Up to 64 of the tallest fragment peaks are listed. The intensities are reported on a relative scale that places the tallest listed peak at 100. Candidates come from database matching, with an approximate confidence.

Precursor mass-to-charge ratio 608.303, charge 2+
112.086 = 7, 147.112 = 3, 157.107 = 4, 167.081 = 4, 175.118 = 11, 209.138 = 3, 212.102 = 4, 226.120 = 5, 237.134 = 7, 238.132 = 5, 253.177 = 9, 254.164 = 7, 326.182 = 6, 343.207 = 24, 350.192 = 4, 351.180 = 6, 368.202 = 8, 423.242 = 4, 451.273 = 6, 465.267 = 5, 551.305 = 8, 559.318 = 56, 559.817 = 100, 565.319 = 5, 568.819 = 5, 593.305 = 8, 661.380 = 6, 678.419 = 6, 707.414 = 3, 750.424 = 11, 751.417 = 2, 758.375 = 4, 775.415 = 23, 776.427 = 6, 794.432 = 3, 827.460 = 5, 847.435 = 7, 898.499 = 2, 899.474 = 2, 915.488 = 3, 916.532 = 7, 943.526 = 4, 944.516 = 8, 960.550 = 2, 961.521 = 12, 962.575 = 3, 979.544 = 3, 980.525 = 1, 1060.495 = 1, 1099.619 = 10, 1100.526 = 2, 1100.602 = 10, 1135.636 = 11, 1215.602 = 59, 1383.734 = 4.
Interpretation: RPNPQLS[+79.9663]PAR (99%)
Mods: phosphorylation on S7 | Backbone bonds with an ion: 3 of 9
Assignments: y1 at 175.118, y3 at 343.207, b3 at 368.202, y1-H2O at 157.107, y3-NH3 at 326.182, y7-H3PO4 at 750.424, y9-H3PO4 at 961.521, b2-NH3 at 237.134, b3-H2O at 350.192, b7-H3PO4 at 775.415, immonium R-NH3 at 112.086

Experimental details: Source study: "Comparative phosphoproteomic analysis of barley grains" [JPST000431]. The peptides result from digestion with trypsin. Mass spectrometer used: TripleTOF 5600.